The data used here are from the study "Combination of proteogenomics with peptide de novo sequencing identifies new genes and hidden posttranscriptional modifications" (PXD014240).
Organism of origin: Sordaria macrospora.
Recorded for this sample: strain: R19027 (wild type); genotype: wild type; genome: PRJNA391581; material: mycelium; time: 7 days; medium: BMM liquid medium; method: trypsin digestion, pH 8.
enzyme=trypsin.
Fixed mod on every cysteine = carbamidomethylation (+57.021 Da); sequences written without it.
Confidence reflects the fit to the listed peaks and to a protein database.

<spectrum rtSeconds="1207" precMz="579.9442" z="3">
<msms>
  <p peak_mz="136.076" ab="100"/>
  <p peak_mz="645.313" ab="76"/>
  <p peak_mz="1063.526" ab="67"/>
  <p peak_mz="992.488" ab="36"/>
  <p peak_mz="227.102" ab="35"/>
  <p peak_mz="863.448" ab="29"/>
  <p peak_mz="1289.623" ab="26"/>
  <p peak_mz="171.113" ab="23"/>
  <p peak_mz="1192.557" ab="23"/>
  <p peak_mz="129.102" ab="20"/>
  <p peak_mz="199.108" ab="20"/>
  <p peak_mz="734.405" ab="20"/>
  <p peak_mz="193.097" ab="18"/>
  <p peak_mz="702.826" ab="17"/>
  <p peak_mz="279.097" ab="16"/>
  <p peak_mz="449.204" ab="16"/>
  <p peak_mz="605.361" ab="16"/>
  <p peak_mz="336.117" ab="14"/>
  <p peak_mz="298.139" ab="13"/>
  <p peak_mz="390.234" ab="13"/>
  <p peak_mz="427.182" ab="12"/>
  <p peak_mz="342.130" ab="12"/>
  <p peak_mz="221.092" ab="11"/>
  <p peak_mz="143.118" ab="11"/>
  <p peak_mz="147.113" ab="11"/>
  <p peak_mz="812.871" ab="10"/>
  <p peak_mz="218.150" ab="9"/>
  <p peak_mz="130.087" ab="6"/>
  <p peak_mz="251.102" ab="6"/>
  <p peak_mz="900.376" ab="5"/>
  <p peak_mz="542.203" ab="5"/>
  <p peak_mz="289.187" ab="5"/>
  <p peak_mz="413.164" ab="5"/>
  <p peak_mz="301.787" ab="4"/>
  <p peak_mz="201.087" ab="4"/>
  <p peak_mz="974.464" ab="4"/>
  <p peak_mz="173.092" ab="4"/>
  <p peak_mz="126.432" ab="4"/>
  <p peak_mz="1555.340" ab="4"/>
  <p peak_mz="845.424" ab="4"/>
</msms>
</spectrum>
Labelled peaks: 147.113 y(1) | 218.150 y(2) | 289.187 y(3) | 390.234 y(4) | 605.361 y(6) | 734.405 y(7) | 863.448 y(8) | 992.488 y(9) | 1063.526 y(10) | 1289.623 y(12) | 645.313 y(12)(2+) | 702.826 y(13)(2+) | 812.871 y(15)(2+) | 171.113 b(2) | 449.204 b(4) | 129.102 y(1)-H2O | 130.087 y(1)-NH3 | 143.118 a(2) | 173.092 internal TA | 193.097 internal GY-CO | 199.108 internal PE-CO | 201.087 internal EA | 221.092 internal GY | 227.102 internal PE | 251.102 internal YD-CO | 279.097 internal YD | 298.139 internal PEA | 336.117 internal GYD | 342.130 internal DPE | 413.164 internal DPEA | 427.182 internal PEAE | 136.076 immonium Y
Assignment: LGYDPEAEEESKTAAK
Conf.: near certain, 99%
Mods: none
Monoisotopic mass: 1736.8105 Da
Matched intensity: 93%
Backbone bonds with an ion: 13 of 15
Protein's organism: Sordaria macrospora